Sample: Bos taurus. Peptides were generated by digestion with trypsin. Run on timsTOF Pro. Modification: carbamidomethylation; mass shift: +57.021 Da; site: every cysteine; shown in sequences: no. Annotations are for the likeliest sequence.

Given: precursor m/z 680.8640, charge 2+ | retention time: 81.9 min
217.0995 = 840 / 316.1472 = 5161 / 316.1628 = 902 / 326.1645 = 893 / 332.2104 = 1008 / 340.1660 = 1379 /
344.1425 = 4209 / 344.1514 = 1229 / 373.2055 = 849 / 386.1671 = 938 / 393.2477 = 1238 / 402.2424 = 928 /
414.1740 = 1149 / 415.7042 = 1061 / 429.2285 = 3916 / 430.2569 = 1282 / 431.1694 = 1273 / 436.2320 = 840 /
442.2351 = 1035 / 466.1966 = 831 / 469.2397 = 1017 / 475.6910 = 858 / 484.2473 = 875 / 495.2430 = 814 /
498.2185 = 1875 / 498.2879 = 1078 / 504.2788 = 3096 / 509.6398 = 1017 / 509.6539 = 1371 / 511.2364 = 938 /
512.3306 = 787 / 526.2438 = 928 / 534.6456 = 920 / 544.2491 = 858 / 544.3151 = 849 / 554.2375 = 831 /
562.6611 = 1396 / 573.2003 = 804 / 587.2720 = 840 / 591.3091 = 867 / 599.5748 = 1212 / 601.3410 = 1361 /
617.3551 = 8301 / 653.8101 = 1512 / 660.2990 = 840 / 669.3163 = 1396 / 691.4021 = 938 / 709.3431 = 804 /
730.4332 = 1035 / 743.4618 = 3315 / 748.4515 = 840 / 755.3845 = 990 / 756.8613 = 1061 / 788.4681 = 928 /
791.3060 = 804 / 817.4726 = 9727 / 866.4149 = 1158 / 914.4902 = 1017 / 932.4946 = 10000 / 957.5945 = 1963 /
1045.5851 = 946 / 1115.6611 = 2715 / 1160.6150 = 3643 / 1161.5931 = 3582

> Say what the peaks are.
316.15 [b3]; 344.14 [int. DLD]; 429.23 [b4]; 504.28 [y4]; 526.24 [b5-H2O]; 544.25 [b5]; 617.36 [y5]; 730.43 [y6]; 817.47 [y7]; 914.49 [y8-H2O]; 932.49 [y8]; 1045.59 [y9]; 1160.62 [y10]

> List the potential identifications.
SLDLDSIITEVR (99%)

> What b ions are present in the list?
b3, b4 and b5.